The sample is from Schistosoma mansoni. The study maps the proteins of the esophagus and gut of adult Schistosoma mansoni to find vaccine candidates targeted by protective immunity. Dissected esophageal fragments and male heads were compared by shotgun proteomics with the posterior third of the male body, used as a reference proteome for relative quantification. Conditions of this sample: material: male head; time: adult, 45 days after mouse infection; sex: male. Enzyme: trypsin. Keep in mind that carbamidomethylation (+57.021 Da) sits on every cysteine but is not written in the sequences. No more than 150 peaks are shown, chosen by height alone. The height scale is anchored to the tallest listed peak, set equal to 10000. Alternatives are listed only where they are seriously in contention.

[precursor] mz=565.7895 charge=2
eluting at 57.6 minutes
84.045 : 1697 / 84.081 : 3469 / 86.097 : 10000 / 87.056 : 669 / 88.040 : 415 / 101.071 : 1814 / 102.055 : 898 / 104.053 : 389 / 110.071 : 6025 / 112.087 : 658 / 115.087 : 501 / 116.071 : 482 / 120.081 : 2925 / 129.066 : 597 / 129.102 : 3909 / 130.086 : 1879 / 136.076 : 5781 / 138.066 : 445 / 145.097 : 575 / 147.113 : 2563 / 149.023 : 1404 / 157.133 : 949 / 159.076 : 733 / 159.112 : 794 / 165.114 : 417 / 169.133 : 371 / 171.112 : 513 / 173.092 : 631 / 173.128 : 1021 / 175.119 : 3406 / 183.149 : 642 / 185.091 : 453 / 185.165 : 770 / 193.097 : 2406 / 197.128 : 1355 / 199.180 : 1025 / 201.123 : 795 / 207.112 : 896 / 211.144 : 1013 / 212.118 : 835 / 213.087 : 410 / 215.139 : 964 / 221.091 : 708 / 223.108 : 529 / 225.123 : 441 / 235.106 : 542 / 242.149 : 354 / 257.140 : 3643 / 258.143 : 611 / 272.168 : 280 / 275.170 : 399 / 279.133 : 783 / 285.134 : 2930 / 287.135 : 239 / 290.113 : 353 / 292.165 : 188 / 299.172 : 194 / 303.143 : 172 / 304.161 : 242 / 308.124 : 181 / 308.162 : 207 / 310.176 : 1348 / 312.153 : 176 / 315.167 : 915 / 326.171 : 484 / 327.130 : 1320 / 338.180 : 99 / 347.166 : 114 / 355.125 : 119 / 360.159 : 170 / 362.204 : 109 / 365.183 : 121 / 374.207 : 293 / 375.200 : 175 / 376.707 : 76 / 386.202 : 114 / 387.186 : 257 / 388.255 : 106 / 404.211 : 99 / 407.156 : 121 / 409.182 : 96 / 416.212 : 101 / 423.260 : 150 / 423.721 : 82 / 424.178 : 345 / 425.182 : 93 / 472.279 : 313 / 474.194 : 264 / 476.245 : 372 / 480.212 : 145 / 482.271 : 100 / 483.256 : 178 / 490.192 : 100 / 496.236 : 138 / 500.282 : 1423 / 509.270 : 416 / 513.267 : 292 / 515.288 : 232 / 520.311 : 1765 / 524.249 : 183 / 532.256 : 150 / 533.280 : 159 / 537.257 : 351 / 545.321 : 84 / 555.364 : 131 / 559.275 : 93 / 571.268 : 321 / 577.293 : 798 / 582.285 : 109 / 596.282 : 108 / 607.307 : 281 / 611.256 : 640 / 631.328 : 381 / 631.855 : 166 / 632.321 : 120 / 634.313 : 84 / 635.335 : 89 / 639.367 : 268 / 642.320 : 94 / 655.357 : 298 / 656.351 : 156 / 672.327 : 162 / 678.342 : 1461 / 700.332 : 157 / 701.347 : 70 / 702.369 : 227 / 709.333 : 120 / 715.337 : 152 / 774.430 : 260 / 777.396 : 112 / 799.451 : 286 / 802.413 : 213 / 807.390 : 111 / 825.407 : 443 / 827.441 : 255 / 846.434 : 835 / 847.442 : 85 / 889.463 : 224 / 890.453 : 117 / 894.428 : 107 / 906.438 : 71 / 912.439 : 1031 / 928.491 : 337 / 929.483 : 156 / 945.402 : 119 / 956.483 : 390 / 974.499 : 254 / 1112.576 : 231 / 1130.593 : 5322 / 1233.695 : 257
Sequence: HFPNDPLYK
How sure: 90%
Other candidates: nothing close
Mods: none
Error: +7.8 ppm
Backbone bonds with an ion: 6 of 8
Protein: Citrate synthase (A0A3Q0KVH9)
Species: Schistosoma mansoni
Neutral mass: 1129.564 Da
Peaks accounted for: 84.08 imm(K-17) | 86.10 imm(L/I) | 87.06 imm(N) | 88.04 imm(D) | 110.07 imm(H) | 120.08 imm(F) | 129.10 y1-18 | 130.09 y1-17 | 136.08 imm(Y) | 147.11 y1 | 257.14 a2 | 258.14 a2 M+1 | 285.13 b2 | 292.17 y2-18 | 310.18 y2 | 326.17 int DPL | 327.13 int PND | 374.21 int PLY | 423.26 y3 | 423.72 y7^2+ | 474.19 int FPND | 520.31 y4 | 611.26 b5 | 635.34 y5 | 700.33 int PNDPLY | 846.43 y7 | 847.44 y7 M+1